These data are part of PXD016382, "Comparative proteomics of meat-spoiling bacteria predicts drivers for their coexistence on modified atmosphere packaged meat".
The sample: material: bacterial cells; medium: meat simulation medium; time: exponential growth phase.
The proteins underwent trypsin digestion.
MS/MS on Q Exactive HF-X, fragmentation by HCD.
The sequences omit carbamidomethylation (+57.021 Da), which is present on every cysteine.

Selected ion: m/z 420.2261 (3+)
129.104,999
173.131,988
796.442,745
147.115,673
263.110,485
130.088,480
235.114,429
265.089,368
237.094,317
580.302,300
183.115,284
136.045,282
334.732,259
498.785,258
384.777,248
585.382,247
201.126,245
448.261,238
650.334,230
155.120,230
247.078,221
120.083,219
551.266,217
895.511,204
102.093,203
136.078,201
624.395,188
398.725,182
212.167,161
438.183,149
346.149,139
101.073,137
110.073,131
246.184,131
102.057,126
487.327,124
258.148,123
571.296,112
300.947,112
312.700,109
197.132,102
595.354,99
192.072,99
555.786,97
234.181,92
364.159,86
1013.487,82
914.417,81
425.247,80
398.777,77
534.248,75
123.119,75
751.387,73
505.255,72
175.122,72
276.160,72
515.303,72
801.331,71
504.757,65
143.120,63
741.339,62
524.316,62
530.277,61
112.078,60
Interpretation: VM[Dioxidation]TVGDHQLVK (90%)
Modified residues: dioxidation on M2
Calculated monoisotopic mass: 1257.6387 Da
Precursor mass error: +14.1 ppm
Intensity explained: 49%
Bond coverage: 8 of 10
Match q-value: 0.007
Protein match: Glyceraldehyde-3-phosphate dehydrogenase (gap, A0A2R7ZY66)
Position in protein: 298-308
Ions assigned: y1 (147.12), y2 (246.18), y4 (487.33), y5 (624.40), y5^2 (312.70), y7 (796.44), y7^2 (398.73), y8 (895.51), y8^2 (448.26), y9^2 (498.79), y10^2 (580.30), b2 (263.11), b3 (364.16), b9 (1013.49), y1-H2O (129.10), y1-NH3 (130.09), y10-H2O^2 (571.30), b3-H2O (346.15), a2 (235.11), internal TVG (258.15), internal GDHQ (438.18), immonium Q (101.07), immonium H (110.07)